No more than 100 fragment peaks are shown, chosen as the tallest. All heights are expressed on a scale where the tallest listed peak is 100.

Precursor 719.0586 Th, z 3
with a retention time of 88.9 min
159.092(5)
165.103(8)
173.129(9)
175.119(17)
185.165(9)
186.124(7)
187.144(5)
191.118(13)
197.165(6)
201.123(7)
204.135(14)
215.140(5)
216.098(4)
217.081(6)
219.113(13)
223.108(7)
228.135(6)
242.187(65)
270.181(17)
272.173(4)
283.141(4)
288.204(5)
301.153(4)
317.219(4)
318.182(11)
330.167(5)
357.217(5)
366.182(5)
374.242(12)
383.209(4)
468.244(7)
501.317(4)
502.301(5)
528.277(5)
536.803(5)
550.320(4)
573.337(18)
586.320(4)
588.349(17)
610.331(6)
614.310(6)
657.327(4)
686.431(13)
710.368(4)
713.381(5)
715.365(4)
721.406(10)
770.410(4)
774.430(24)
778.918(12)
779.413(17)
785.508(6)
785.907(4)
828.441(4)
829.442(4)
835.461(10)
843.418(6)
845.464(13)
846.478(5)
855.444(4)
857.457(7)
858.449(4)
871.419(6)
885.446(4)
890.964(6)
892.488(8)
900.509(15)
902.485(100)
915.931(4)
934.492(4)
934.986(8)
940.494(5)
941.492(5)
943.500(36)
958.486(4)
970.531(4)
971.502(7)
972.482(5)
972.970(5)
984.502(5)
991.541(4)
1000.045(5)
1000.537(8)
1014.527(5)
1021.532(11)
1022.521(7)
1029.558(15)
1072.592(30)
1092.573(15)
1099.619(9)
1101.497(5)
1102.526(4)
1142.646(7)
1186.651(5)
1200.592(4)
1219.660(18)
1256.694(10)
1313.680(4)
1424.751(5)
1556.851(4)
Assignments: y1 175.12 | y6 779.41 | y7 892.49 | y8 1021.53 | y9 1092.57 | y11 1424.75 | y14++ 855.44 | y15++ 890.96 | b16++ 940.49 | y3-H2O++ 186.12 | b6-NH3++ 301.15 | prec-NH3+++ 713.38
Suggested sequence: KFVADGIFK[+57.0215]AELNEFLTR
Estimated confidence: doubtful
Close rivals: KFVAD[+57.0215]GIFKAELNEFLTR [doubtful]
The fragments leave the site open.

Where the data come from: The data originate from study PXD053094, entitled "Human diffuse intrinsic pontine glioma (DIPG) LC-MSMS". The sample was taken from Homo sapiens. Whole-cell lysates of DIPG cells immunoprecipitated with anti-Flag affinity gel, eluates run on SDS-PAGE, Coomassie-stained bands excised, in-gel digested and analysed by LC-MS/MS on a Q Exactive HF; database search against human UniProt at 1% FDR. Proteins were proteolysed with trypsin. These are HCD spectra acquired on Q Exactive HF.